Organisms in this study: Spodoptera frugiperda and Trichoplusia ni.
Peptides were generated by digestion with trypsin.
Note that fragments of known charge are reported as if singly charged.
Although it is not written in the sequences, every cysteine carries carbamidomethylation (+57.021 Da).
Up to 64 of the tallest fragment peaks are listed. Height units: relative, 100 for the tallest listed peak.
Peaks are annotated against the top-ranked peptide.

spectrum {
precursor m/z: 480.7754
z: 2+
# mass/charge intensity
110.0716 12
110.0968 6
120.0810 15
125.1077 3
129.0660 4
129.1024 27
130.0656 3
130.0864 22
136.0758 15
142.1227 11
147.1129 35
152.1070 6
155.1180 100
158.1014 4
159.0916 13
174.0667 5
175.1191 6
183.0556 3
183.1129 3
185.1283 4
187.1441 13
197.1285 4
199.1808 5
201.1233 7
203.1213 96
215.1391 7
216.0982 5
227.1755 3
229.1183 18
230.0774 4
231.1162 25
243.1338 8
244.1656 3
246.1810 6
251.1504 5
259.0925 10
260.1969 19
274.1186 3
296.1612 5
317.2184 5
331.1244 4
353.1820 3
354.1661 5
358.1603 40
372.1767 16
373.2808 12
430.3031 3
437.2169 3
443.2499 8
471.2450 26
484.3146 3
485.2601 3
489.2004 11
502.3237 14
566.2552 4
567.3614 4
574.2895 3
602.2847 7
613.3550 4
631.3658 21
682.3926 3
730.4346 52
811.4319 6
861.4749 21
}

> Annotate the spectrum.
129.1024  y_1-H2O
130.0864  y_1-NH3
147.1129  y_1
203.1213  a_2
231.1162  b_2
260.1969  y_2
354.1661  internal EEL-H2O
358.1603  internal VEE
372.1767  internal EEL
373.2808  y_3
471.2450  internal VEEL
484.3146  y_4-H2O
485.2601  internal EELI
489.2004  internal MVEE
502.3237  y_4
613.3550  y_5-H2O
631.3658  y_5
730.4346  y_6
861.4749  y_7

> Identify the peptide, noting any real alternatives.
#1 VMVEELIK: secure

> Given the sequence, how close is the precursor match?
The theoretical m/z is 480.7754, which gives an error of +0.1 ppm.